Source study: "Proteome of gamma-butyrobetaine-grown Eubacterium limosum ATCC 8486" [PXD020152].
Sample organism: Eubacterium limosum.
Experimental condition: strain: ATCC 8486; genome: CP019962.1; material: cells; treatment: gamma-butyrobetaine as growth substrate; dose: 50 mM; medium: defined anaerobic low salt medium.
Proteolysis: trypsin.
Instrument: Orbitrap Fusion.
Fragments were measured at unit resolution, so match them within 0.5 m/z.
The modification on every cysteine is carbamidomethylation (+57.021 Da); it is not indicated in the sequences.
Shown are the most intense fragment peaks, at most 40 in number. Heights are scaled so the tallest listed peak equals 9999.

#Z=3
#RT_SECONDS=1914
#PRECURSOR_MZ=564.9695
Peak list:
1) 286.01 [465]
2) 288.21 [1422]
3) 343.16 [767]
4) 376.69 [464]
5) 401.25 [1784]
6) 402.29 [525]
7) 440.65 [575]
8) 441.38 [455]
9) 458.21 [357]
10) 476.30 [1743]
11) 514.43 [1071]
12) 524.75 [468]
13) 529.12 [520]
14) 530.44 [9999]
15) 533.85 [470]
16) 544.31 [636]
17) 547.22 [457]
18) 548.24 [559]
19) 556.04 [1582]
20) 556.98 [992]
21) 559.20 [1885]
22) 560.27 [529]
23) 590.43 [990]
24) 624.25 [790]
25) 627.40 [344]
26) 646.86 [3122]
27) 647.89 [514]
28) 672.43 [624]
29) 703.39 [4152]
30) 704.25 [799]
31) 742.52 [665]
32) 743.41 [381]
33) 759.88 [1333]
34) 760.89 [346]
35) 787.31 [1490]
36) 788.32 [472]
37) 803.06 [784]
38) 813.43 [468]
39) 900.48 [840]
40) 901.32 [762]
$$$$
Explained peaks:
y2	288.21
b6(2+)	376.69
y3	401.25
y3 isotope	402.29
b7(2+)	440.65
b8(2+)	476.30
y4	514.43
b9-H2O(2+)	524.75
b9(2+)	533.85
parent-H2O(3+)	559.20
b10(2+)	590.43
b5	624.25
y5	627.40
b11(2+)	646.86
b12(2+)	703.39
y6	742.52
y6 isotope	743.41
b13(2+)	759.88
y7	813.43
Candidate: HEDEIQQADLLLIR
Assignment confidence: firm
Alternatives: none
Formula: C73H121N21O25
Precursor error: +1.4 ppm
Share of listed intensity explained: 49%
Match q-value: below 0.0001
Measured neutral mass: 1691.887 Da